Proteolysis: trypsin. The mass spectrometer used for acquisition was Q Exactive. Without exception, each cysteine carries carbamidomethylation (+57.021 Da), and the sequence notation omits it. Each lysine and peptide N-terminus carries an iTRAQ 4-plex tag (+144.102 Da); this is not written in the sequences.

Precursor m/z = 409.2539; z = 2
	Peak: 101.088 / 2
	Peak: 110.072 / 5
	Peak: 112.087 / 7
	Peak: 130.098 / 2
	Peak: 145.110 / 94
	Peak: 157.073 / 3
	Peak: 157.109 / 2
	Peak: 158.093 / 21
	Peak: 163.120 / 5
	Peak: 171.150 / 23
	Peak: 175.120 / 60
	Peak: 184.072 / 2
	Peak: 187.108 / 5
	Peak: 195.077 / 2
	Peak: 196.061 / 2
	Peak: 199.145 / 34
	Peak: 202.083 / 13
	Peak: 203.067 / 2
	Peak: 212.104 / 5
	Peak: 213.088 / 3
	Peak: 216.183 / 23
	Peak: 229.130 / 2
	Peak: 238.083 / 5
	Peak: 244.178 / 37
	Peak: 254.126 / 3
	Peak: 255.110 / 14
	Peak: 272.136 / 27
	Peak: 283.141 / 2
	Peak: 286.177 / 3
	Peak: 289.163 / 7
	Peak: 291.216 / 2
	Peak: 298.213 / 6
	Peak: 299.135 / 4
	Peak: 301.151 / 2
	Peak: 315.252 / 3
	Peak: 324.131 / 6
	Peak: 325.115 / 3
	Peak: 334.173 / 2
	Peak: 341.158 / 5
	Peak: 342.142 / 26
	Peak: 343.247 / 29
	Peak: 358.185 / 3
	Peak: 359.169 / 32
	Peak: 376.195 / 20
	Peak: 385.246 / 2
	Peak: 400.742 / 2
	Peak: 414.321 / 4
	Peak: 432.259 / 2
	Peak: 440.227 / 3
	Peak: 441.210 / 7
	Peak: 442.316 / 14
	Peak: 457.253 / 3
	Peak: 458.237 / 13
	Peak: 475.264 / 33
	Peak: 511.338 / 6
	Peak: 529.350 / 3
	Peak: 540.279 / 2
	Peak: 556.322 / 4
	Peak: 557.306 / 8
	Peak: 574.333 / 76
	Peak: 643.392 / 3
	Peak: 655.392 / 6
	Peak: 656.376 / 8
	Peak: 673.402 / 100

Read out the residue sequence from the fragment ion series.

For the precursor at m/z 409.2539 in charge state 2+, the neutral mass is 816.493 Da.

Reading the y ions from the C-terminus, with water plus a proton (19.018) as the start:
y1 175.120: +156.102 = R
y ion 289.163: +114.043 = perhaps N, or G + G
y ion 376.195: +87.032 = S
y ion 475.264: +99.069 = V
y ion 574.333: +99.069 = V
Between the last y ion and the whole peptide (MH+): 243.17 = V with the terminal +144.10

b series read N-terminus first; origin at a proton (1.007):
b1 244.178: +243.171 = V with the terminal +144.10
b2 343.247: +99.069 = V
b3 442.316: +99.069 = V
b4 529.350: +87.034 = S
b ion 643.392: +114.042 = perhaps N, or G + G
Delta mass, final b ion to full peptide (MH+ minus water): 156.10 = R

What the steps support is VVVS[114.042]R; they leave the rest open.

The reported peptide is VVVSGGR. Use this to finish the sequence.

GG accounts for the 114.042 gap (calc. 114.043).
The whole peptide comes to 816.494 Da, against 816.493 measured.

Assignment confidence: 0.98
Peaks accounted for:
  175.120 y1
  289.163 y3
  376.195 y4
  475.264 y5
  574.333 y6
  244.178 b1
  343.247 b2
  442.316 b3
  529.350 b4
  643.392 b6
  157.109 y1-H2O
  158.093 y1-NH3
  272.136 y3-NH3
  358.185 y4-H2O
  359.169 y4-NH3
  457.253 y5-H2O
  458.237 y5-NH3
  229.130 y5-H2O 2+
  556.322 y6-H2O
  557.306 y6-NH3
  511.338 b4-H2O
  216.183 a1
  315.252 a2
  414.321 a3
  400.742 p-NH3 2+
  171.150 internal VV-CO
  184.072 internal SGG-H2O
  187.108 internal VS
  199.145 internal VV
  202.083 internal SGG
  286.177 internal VVS
  301.151 internal VSGG
  112.087 R-NH3 immonium
  145.110 whole tag